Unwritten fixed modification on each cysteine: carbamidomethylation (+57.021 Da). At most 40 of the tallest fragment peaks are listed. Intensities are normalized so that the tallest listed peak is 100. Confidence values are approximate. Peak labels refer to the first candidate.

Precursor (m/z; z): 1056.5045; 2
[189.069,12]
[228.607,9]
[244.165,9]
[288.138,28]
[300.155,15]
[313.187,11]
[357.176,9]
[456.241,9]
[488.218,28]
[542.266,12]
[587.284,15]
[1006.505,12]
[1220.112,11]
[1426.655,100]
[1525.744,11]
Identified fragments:
- 244.165: y2 +PK
- 542.266: y9++
- 1426.655: y12 +PMD
- 189.069: b2 +MG
- 288.138: b3 +V
- 488.218: b5 +AE
- 587.284: b6 +V
- 300.155: int. VAE
- 357.176: int. GVAE
ID: MGVAEVVPMDTDLDFTFPK [fairly high, 90%]
Monoisotopic mass: 2110.9955 Da
Precursor error: -0.5 ppm
Bond coverage: 7 of 18
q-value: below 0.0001
Species: Caulobacter vibrioides
Neutral mass: 2110.994 Da
Order not fixed by the main ion series: M1-G2, A4-E5, P8-D10, T11-F17, P18-K19

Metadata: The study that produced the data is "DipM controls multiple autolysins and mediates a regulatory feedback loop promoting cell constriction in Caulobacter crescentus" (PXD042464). The sample derives from Caulobacter vibrioides. Experimental condition: strain: NA1000 derivative; material: cells; extract: anti-FLAG co-immunoprecipitation after formaldehyde crosslinking. Digest: trypsin. Recorded with HCD fragmentation (instrument: Q Exactive Plus).